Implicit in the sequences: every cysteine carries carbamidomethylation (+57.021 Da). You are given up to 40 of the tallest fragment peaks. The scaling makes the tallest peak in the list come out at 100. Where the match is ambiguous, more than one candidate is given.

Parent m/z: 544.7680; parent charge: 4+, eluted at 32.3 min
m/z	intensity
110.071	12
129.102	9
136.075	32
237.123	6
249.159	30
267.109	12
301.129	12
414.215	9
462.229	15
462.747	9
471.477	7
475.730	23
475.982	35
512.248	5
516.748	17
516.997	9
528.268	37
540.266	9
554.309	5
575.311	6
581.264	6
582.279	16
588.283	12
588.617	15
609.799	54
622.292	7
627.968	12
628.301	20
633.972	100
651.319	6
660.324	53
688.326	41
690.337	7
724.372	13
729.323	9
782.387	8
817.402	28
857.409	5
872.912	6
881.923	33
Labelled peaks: 110.071 (imm. H) | 136.075 (imm. Y) | 249.159 (a2) | 267.109 (internal-HE) | 301.129 (internal-YH) | 414.215 (b3) | 462.747 (y7^2+) | 475.730 (y15^4+) | 475.982 (y15^4+ isotope) | 528.268 (y8^2+) | 540.266 (prec-H2O^4+) | 588.283 (y14^3+) | 588.617 (y14^3+ isotope) | 609.799 (y9^2+) | 633.972 (y15^3+) | 651.319 (y10-H2O^2+) | 660.324 (y10^2+) | 688.326 (y16^3+) | 724.372 (y11^2+) | 729.323 (b6) | 817.402 (y13^2+) | 857.409 (b7) | 872.912 (y14-H2O^2+) | 881.923 (y14^2+)
Match: LYHEADKTYMLREYTSR (almost certain)
PTMs: none
Mass error: +0.5 ppm
Intensity explained: 79%
Backbone bonds with an ion: 9 of 16
Protein: TIP41-like protein (TIPRL, O75663)
Taxon: Homo sapiens
Neutral mass: 2175.043 Da
Residues whose order the peaks leave open: A5-D6, L11-R17

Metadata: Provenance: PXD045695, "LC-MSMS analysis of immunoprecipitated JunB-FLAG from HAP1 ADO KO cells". The sample was sourced from Homo sapiens. The sample: strain: HAP1; material: cells; genotype: ADO knockout, transfected with JUNB-FLAG plasmid; health: chronic myelogenous leukemia derived cell line; treatment: non-targeting control siRNA; dose: 25 nM siRNA; medium: IMDM; extract: JUNB-FLAG immunoprecipitation (Flag-Trap), Arg-C digest. Fragment spectra were generated by HCD and measured on Orbitrap Eclipse.